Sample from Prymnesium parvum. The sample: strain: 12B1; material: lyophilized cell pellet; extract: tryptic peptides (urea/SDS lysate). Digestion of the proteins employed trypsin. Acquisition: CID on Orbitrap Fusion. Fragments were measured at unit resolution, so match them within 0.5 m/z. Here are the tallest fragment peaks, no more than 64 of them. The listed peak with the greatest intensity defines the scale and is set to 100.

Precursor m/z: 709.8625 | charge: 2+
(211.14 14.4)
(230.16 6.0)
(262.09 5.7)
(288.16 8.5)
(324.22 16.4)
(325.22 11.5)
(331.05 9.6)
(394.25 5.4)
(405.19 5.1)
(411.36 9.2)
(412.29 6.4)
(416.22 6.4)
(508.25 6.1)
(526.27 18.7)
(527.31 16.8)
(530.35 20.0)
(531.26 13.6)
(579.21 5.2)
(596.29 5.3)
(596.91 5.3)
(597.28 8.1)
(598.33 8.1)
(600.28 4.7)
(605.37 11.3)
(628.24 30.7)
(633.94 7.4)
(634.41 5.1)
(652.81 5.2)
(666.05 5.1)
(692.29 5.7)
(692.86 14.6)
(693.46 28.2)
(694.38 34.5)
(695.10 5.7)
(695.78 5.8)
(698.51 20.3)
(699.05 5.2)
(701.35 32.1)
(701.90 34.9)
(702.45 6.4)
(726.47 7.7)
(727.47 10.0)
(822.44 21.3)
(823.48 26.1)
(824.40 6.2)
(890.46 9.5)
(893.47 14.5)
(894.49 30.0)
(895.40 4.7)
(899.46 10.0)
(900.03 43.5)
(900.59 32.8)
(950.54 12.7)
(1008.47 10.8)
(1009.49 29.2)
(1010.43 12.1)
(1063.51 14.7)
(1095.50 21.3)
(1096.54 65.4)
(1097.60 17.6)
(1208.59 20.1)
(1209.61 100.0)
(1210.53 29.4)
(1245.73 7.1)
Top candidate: PILSDAEYNQLR (confident, 99%)
Formula: C62H99N17O21 | Calculated mass: 1417.7201 Da | Error: -6.8 ppm | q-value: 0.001 | Order not fixed by the main ion series: P1-I2, L11-R12
Interpreted peaks: 701.35 -> p-18^2+, 693.46 -> y5, 1095.50 -> y9, 822.44 -> y6, 1208.59 -> y10, 530.35 -> y4, 526.27 -> b5, 324.22 -> b3, 893.47 -> y7, 211.14 -> b2, 1008.47 -> y8, 411.36 -> b4, 288.16 -> y2, 597.28 -> b6, 726.47 -> b7, 416.22 -> y3, 508.25 -> b5-18, 394.25 -> b4-17, 579.21 -> b6-18